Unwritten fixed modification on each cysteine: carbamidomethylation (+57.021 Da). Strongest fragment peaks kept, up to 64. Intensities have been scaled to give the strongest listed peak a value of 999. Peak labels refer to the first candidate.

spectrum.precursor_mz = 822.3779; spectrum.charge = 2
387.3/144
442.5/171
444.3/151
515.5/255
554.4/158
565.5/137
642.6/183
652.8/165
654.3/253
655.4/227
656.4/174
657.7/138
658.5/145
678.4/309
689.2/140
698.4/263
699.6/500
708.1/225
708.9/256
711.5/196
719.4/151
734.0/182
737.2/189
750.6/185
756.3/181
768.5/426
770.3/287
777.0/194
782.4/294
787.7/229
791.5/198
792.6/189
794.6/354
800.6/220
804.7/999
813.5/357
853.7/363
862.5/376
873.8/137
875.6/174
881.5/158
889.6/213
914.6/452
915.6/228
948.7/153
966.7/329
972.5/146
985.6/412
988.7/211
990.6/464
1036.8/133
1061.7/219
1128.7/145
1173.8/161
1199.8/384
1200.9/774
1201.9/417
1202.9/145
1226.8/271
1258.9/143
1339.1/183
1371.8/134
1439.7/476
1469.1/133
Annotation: y5 at 654.3 | y6 at 782.4 | y7 at 853.7 | y8 at 966.7 | b6 at 678.4 | b7 at 791.5 | b8 at 862.5 | b9 at 990.6 | b10 at 1061.7 | b13 at 1439.7 | b9-H2O at 972.5 | p-H2O^2+ at 813.5
Putative peptide: TFADGWLAQANYTW
Estimated probability: 99%
Alternative assignments: none
Molecular formula: C78H102N18O22
Intensity explained: 23%
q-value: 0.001
Measured neutral mass: 1642.741 Da
Cleavage: one end was not made by the enzyme
Order not shown by the fragments: T1-W6, N11-T13

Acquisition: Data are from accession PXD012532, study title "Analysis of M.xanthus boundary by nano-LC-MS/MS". The analysed material came from Myxococcus xanthus DK 1622. The sample: strain: DK1622; material: colony cells from interaction zone; medium: CTT agar (1.5%); pairing: wild type with wild type (non-boundary); genotype: wild type. The digestion used trypsin. The fragmentation method was CID, and the measurements were made on LTQ Orbitrap Velos. Fragment masses are of low resolution, good to about 0.5 m/z.